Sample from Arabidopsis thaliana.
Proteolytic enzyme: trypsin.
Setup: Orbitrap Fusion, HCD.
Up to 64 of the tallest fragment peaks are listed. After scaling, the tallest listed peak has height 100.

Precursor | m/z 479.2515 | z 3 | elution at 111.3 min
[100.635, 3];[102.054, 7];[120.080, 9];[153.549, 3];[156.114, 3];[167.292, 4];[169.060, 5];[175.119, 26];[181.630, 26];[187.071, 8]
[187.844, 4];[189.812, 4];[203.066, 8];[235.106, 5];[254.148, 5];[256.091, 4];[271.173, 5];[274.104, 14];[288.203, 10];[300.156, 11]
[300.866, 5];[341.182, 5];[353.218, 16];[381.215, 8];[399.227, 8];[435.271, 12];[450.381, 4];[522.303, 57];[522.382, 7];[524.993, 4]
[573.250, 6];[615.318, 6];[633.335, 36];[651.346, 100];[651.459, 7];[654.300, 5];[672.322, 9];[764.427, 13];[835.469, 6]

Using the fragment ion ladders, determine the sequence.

At charge 3+, a precursor m/z of 479.2515 gives a neutral mass of 1434.733 Da.

Beginning at water plus a proton (19.018), read the y ions from the C-terminus:
y1 175.119: +156.101 = R
y2 288.203: +113.084 = L/I
y3 435.271: +147.068 = F
y4 522.303: +87.032 = S
y5 651.346: +129.043 = E
y6 764.427: +113.081 = L/I
y7 835.469: +71.042 = A
Intact peptide (MH+) less the final y ion: 600.27 = a stretch of undetermined residues

b series, read from the N-terminus, starting from a proton (1.007):
b? 187.071: +186.064 = a gap, perhaps W, or A + D, or E + G
b? 300.156: +113.085 = L/I
b? 399.227: +99.071 = V
b? 672.322: +273.095 = a gap, perhaps S + W

From b 399.227, y 835.469 and the neutral mass: 202.05 = a gap, perhaps D + S

Combined: <gap 186.064>LV<gap 202.05>ALESFLR. These steps give only the mass of each gap. L = Leu or Ile.

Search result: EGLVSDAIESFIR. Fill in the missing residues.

186.064 = EG (calculated 186.064)
202.05 = SD (calculated 202.059)
Total: 1434.735 Da calculated, 1434.733 Da from the precursor.

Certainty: 0.99
Fragment assignments:
102.05 a1+
120.08 immonium F
169.06 b2-H2O+
175.12 y1+
187.07 b2+
203.07 int(SD)
235.11 int(SF)
256.09 int(SDA-H2O)
271.17 y2-NH3+
274.10 int(SDA)
288.20 y2+
300.16 b3+
381.22 b4-H2O+
399.23 b4+
435.27 y3+
522.30 y4+
633.34 y5-H2O+
651.35 y5+
654.30 b7-H2O+
672.32 b7+
764.43 y6+
835.47 y7+